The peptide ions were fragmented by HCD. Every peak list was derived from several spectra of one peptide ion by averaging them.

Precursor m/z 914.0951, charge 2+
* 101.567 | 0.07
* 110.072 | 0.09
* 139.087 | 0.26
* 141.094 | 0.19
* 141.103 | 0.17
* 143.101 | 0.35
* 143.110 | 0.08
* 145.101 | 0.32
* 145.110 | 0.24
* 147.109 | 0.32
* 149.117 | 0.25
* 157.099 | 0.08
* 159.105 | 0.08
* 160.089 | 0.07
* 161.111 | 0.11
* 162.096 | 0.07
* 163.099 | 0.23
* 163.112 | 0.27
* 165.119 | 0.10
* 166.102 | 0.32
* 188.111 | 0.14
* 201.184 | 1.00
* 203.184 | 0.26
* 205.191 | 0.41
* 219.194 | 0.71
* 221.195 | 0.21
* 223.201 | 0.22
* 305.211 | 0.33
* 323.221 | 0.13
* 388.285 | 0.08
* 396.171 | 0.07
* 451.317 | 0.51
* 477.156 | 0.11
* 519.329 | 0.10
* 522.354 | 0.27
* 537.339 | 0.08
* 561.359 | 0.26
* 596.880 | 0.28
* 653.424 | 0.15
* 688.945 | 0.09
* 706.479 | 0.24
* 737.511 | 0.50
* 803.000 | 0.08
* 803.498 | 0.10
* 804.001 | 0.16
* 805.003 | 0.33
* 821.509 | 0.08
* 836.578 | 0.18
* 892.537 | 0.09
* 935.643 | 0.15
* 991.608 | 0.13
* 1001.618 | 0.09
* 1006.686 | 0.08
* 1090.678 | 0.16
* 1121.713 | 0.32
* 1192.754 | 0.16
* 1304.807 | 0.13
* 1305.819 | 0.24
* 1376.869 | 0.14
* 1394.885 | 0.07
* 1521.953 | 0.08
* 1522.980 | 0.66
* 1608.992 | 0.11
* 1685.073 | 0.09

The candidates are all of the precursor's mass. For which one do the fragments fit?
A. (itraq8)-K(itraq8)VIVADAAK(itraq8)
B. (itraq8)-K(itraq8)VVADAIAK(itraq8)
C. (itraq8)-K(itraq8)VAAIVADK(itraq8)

B, that is, (itraq8)-K(itraq8)VVADAIAK(itraq8). Ion types: b and y; matched: 10 for A, 19 for B and 7 for C.

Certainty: very high, 99%
Peak labels:
* 305.211 = cleaved tag
* 451.317 = y1
* 522.354 = y2
* 561.359 = b5^2
* 596.880 = b6^2
* 653.424 = b7^2
* 688.945 = b8^2
* 706.479 = y4
* 737.511 = b1
* 803.498 = y5-H2O
* 821.509 = y5
* 836.578 = b2
* 892.537 = y6
* 935.643 = b3
* 991.608 = y7
* 1006.686 = b4
* 1090.678 = y8
* 1121.713 = b5
* 1192.754 = b6
* 1305.819 = b7
* 1376.869 = b8